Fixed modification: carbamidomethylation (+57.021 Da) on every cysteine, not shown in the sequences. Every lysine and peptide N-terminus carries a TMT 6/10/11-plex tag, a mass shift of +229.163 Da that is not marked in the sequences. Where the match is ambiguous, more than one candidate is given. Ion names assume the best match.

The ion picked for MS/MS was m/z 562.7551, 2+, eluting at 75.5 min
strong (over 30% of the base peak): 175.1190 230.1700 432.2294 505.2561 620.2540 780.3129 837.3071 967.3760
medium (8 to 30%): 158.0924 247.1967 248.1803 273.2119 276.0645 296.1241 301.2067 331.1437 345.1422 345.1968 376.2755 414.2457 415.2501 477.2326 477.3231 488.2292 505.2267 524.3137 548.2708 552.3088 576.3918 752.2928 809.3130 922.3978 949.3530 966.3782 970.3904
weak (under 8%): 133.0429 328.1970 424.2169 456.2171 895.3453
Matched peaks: 175.1190 (y1 +R) | 505.2561 (y4 +CGL) | 780.3129 (y6 +CD) | 345.1968 (b1 +D) | 505.2267 (b2 +C) | 620.2540 (b3 +D) | 837.3071 (b5 +CG) | 158.0924 (y1-NH3) | 328.1970 (y3-NH3) | 488.2292 (y4-NH3) | 477.2326 (a2) | 809.3130 (a5) | 276.0645 (int(CD)) | 331.1437 (int(CGL)) | 133.0429 (C(cam) immonium) | 230.1700 (cleaved tag)
Proposed sequence: DCDCGLR (confident, 99%)
Modifications: only the fixed ones | Calculated mass: 1123.4953 Da | Precursor error: +0.3 ppm | Intensity explained: 57% | Backbone bonds with an ion: 5 of 6 | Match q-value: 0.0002 | Observed mass: 1123.496 Da | Residues the ladder does not order: C4-G5

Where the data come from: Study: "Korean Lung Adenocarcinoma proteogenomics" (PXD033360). The sample material stems from Homo sapiens. Conditions of this sample: material: lung tissue; clinical group: never-smoker lung adenocarcinoma without EGFR or ALK alteration; extract: tryptic peptides, high-pH reversed-phase fraction, global proteome; fraction: 4. Digestion of the proteins employed trypsin. Mass spectrometer: Q Exactive. Fragmentation method: HCD.